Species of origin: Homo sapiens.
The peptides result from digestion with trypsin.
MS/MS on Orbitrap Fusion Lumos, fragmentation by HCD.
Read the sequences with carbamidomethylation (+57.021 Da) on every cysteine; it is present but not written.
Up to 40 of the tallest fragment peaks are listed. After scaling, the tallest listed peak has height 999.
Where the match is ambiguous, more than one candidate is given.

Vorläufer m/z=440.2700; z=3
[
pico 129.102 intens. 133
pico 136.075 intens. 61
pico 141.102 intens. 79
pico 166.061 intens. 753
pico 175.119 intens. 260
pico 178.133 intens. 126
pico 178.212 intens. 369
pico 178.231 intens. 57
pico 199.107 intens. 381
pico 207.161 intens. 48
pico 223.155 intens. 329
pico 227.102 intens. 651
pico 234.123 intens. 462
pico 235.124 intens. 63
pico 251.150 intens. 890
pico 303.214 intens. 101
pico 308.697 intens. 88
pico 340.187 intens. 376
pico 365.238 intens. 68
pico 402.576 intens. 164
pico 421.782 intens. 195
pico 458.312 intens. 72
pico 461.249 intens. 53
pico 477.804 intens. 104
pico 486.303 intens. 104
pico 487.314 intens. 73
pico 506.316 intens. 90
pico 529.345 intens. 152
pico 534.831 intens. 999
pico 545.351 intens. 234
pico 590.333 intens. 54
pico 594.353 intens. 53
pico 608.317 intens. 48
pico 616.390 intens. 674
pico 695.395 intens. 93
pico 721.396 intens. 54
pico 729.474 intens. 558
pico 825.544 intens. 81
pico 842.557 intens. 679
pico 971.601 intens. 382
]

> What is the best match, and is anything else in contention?
IHPELLAK[GG]KR
Estimated probability: 95%
Other contenders: IHPELLAKK[GG]R - 5%

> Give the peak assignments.
175.119 is y1 +R, 303.214 is y2 +K, 545.351 is y3 +K[GG], 616.390 is y4 +A, 308.697 is y4^2, 729.474 is y5 +L, 365.238 is y5^2, 842.557 is y6 +L, 421.782 is y6^2, 971.601 is y7 +E, 486.303 is y7^2, 534.831 is y8^2 +P, 402.576 is y9^3 +H, 251.150 is b2 +IH, 590.333 is b5 +PEL, 594.353 is y9-18^2, 223.155 is a2, 199.107 is internal PE-28, 227.102 is internal PE, 340.187 is internal PEL